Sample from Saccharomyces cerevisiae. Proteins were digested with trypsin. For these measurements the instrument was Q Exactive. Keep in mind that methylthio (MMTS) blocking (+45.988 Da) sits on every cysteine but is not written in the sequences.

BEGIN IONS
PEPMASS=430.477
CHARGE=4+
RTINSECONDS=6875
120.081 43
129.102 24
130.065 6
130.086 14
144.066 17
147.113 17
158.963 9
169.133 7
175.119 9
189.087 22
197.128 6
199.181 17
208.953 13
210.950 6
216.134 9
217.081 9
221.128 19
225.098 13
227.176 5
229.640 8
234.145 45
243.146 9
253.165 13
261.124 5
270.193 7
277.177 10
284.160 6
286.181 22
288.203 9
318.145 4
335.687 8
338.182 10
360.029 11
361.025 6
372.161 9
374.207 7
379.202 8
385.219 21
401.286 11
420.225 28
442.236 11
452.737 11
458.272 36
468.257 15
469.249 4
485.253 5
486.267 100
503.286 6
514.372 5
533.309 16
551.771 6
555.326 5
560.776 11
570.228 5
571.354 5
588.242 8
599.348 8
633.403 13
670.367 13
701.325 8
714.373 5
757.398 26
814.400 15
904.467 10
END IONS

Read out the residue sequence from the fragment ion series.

The uncharged mass of the precursor at m/z 430.477 (4+) is 1717.879 Da.

Series: y; read from: C-terminus; start: water plus a proton (19.018):
y1 147.113: +128.095 = K
y2 234.145: +87.032 = S
y3 420.225: +186.080 = W
y4 533.309: +113.084 = L/I
y5 670.367: +137.058 = H
y6 757.398: +87.031 = S
y7 904.467: +147.069 = F
Going from the last y ion to the whole peptide (MH+): 814.42 = a stretch of undetermined residues

Series: b; read from: N-terminus; start: a proton (1.007):
b2 270.193: +269.186 = possibly L/I + R (order not shown)
b3 385.219: +115.026 = D
b4 486.267: +101.048 = T
b5 599.348: +113.081 = L/I
b6 714.373: +115.025 = D

Across the two ladders, b 714.373 to the complement of y 904.467: 101.05 = T

Partial sequence: [269.186]DTLDTFSHLWSK. Any L could be I.

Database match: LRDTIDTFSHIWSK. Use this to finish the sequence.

269.186 = LR (calculated 269.185)
Peptide mass: 1717.879 Da (calculated).

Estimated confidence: 0.99
Peak identities:
| m/z | ion |
|---|---|
| 486.267 | b4 |
| 234.145 | y2 |
| 120.081 | Imm-F |
| 458.272 | a4 |
| 420.225 | y3 |
| 757.398 | y6 |
| 129.102 | y1-18 |
| 189.087 | int DT-28 |
| 385.219 | b3 |
| 147.113 | y1 |
| 533.309 | y4 |
| 468.257 | b4-18 |
| 130.086 | y1-17 |
| 253.165 | b2-17 |
| 670.367 | y5 |
| 225.098 | int SH |
| 560.776 | y9^2+ |
| 452.737 | y7^2+ |
| 904.467 | y7 |
| 338.182 | int SHI |
| 216.134 | y2-18 |
| 217.081 | int DT |
| 379.202 | y6^2+ |
| 335.687 | y5^2+ |
| 599.348 | b5 |
| 270.193 | b2 |
| 551.771 | y9-18^2+ |
| 714.373 | b6 |
| 485.253 | int FSHI |
| 571.354 | a5 |